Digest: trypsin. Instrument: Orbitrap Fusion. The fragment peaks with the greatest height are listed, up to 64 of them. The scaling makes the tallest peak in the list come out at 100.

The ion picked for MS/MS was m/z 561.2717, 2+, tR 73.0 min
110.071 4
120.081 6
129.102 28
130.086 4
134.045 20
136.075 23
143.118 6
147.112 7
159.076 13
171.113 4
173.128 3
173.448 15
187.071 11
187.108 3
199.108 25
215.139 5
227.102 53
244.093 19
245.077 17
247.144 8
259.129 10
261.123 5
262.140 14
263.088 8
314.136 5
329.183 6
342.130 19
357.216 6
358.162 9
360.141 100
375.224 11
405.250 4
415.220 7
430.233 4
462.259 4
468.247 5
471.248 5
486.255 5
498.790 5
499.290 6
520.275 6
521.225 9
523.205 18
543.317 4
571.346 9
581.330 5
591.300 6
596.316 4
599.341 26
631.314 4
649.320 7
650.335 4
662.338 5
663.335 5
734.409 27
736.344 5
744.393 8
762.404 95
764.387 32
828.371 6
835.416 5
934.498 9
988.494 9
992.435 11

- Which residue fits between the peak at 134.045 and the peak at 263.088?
  The gap equals 129.043 and corresponds to glutamate (E), which has a residue mass of 129.043.

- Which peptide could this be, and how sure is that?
  KLDEIYPED (99%)

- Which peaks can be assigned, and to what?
  * 360.141 = y3
* 762.404 = b6
* 227.102 = int PE
* 734.409 = a6
* 599.341 = b5
* 199.108 = int PE-CO
* 136.075 = imm(Y)
* 134.045 = y1
* 342.130 = y3-H2O
* 523.205 = y4
* 245.077 = y2-H2O
* 521.225 = int DEIY
* 358.162 = int LDE
* 571.346 = a5
* 988.494 = b8
* 263.088 = y2
* 744.393 = b6-H2O
* 357.216 = b3
* 486.255 = b4
* 581.330 = b5-H2O
* 471.248 = int LDEI
* 468.247 = b4-H2O
* 261.123 = int YP
* 430.233 = b7++

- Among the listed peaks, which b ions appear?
  b3, b4, b5, b6, b7 and b8.